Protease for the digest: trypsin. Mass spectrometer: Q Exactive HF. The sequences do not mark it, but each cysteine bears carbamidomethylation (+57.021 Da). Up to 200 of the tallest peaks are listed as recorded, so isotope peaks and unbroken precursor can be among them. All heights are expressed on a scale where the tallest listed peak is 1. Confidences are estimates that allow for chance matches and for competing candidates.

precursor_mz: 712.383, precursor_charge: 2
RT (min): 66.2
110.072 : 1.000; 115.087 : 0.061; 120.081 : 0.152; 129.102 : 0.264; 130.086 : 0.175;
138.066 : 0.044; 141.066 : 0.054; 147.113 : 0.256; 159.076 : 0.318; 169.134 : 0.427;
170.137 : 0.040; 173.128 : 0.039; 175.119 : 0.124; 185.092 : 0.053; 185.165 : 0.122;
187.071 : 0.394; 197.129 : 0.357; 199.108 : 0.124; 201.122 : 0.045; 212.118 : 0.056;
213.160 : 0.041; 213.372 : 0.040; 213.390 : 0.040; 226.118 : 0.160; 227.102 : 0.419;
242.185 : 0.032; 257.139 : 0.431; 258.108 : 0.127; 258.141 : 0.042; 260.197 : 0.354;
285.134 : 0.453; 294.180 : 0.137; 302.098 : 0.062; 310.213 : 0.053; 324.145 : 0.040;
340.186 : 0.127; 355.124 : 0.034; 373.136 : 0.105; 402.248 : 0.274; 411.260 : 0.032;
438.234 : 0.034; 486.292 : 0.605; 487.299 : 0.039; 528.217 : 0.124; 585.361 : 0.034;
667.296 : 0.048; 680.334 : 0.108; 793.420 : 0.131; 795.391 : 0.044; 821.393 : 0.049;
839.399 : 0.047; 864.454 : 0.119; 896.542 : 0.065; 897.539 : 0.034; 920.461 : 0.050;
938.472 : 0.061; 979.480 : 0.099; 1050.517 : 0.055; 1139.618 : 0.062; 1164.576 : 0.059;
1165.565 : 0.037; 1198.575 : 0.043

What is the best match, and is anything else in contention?
- HFGGEPLTVPEIK | 0.99

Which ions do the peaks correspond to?
147.11: y1 +K | 260.20: y2 +I | 486.29: y4 +PE | 585.36: y5 +V | 896.54: y8 +PLT | 1139.62: y11 +GGE | 285.13: b2 +HF | 528.22: b5 +GGE | 839.40: b8 +PLT | 938.47: b9 +V | 1164.58: b11 +PE | 129.10: y1-H2O | 130.09: y1-NH3 | 242.19: y2-H2O | 324.15: b3-H2O | 821.39: b8-H2O | 920.46: b9-H2O | 257.14: a2 | 159.08: internal GE-CO | 169.13: internal VP-CO | 173.13: internal TV-CO | 187.07: internal GE | 197.13: internal VP | 199.11: internal EP-CO | 201.12: internal TV | 227.10: internal EP | 340.19: internal EPL | 411.26: internal PLTV | 110.07: H immonium | 120.08: F immonium | 170.14: internal VP-CO+i | 258.14: a2+i | 487.30: y4+i | 897.54: y8+i

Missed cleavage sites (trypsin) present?
No site was missed.

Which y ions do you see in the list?
y1, y2, y4, y5, y8 and y11.